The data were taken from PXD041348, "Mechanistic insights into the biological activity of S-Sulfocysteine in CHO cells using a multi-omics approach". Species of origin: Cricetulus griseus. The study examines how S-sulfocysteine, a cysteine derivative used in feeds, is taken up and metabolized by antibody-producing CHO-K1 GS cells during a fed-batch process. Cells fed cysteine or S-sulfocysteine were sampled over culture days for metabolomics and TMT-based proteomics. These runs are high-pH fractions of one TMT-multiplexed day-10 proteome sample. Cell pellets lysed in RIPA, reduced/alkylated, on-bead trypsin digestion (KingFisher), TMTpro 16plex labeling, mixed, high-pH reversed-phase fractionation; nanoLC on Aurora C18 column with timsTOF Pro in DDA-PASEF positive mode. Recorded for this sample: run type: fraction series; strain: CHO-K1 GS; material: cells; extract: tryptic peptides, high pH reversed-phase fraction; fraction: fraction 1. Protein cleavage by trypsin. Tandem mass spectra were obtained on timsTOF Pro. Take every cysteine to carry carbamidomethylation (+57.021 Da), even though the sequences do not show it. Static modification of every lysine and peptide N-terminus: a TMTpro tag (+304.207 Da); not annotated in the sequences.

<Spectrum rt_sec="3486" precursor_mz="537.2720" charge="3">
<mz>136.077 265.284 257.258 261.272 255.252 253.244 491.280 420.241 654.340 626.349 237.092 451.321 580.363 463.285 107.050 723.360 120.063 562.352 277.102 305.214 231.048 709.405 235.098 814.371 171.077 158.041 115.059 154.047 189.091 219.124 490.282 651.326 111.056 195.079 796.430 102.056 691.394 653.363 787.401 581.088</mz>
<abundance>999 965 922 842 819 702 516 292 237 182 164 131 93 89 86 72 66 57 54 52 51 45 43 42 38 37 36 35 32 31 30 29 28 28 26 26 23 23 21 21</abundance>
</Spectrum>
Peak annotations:
- 451.321: y1
- 580.363: y2
- 709.405: y3
- 796.430: y4
- 420.241: b1
- 491.280: b2
- 654.340: b3
- 814.371: b4
- 562.352: y2-H2O
- 691.394: y3-H2O
- 463.285: a2
- 626.349: a3
- 102.056: Imm-E
- 136.077: Imm-Y
- 305.214: intact tag
Candidate: DAYCSEEK
Reliability: 0.99
Elemental formula: C56[13C]14H110N12[15N]4O24S
Error: -0.6 ppm
Share of listed intensity explained: 35%
Bonds covered: 7 of 7
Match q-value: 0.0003
Residues whose order the peaks leave open: none